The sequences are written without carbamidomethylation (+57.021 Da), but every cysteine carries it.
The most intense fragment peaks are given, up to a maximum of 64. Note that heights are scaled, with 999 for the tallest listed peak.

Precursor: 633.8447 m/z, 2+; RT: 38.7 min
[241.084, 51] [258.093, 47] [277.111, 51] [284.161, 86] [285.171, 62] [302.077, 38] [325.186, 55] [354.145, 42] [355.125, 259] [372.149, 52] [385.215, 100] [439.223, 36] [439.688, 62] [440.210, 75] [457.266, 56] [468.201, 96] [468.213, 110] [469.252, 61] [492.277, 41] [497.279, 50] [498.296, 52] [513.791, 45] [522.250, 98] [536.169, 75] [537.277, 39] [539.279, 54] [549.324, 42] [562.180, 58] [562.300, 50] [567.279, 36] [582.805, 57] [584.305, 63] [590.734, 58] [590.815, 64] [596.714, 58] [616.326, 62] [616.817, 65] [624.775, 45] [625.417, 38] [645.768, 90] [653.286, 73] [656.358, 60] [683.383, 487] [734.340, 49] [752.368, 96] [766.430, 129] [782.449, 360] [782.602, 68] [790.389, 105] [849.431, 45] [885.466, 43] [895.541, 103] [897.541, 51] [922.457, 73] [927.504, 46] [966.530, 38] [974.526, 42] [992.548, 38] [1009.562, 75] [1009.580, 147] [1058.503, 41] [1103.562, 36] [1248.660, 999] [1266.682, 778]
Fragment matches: y3 +THK (385.215); y4 +I (498.296); y5^2 +A (285.171); y6 +N (683.383); y7 +V (782.449); y8 +L (895.541); y9 +N (1009.580); b3 +QEN (372.149); b5 +LV (584.305); y9-NH3 (992.548); b2-NH3 (241.084); b3-H2O (354.145); b3-NH3 (355.125); b4-NH3 (468.213); b5-NH3 (567.279); b7-NH3 (752.368); b10-NH3 (1103.562); prec (1266.682)
Hits:
1. QENLVNAITHK | 0.99
Formula: C54H91N17O18
Calculated mass: 1265.6728 Da
Precursor mass error: +1.6 ppm
Intensity explained: 44%
Stretches of unproven order: Q1-E2, T9-K11

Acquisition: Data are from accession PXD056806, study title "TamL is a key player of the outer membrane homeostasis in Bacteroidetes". In terms of species, the sample is from Flavobacterium johnsoniae. The study asks what the TamA-like lipoprotein TamL does in the Bacteroidota Flavobacterium johnsoniae, using an IPTG-controlled TamL depletion strain. Cells were grown with IPTG (TamL expressed) or without it (TamL depleted), and outer membrane fractions and outer membrane vesicles were compared by label-free proteomics, with lipidomics and pull-downs as further analyses. Sample details: medium: CYE medium. Peptides were generated by digestion with trypsin. Tandem mass spectra were obtained on timsTOF Pro.